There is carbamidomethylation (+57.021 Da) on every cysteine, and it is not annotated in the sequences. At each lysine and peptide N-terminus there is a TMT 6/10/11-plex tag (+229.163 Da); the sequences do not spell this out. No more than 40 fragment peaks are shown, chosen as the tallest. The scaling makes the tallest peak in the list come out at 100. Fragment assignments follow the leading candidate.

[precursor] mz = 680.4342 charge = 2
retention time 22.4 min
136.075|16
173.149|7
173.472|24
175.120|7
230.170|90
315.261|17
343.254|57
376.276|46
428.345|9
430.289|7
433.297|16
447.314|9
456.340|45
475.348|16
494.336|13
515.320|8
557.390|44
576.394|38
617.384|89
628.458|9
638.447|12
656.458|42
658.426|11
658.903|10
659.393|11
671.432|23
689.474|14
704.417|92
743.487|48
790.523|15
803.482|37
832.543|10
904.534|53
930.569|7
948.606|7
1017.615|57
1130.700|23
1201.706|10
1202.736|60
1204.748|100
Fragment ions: {"376.276": "y1 +K", "433.297": "y2 +G", "617.384": "y4 +PS", "704.417": "y5 +S", "803.482": "y6 +V", "904.534": "y7 +T", "1017.615": "y8 +L", "343.254": "b1 +L", "456.340": "b2 +L", "557.390": "b3 +T", "656.458": "b4 +V", "743.487": "b5 +S", "638.447": "b4-H2O", "315.261": "a1", "428.345": "a2", "628.458": "a4", "671.432": "prec-H2O 2+", "230.170": "whole tag"}
Peptide call: LLTVSPSGK [confident, 99%]
Modifications: only the fixed ones | Elemental formula: C56[13C]8H112N12[15N]2O17 | Mass error: -0.0 ppm | Matched intensity: 65% | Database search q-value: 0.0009 | Observed mass: 1358.854 Da | Order taken from the database: P6-S7

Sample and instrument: The material is from Chlamydomonas reinhardtii. Conditions of this sample: material: extracellular vesicles from culture medium. The protease used was trypsin. Mass spectrometer: Orbitrap Fusion. Fragmentation method: HCD.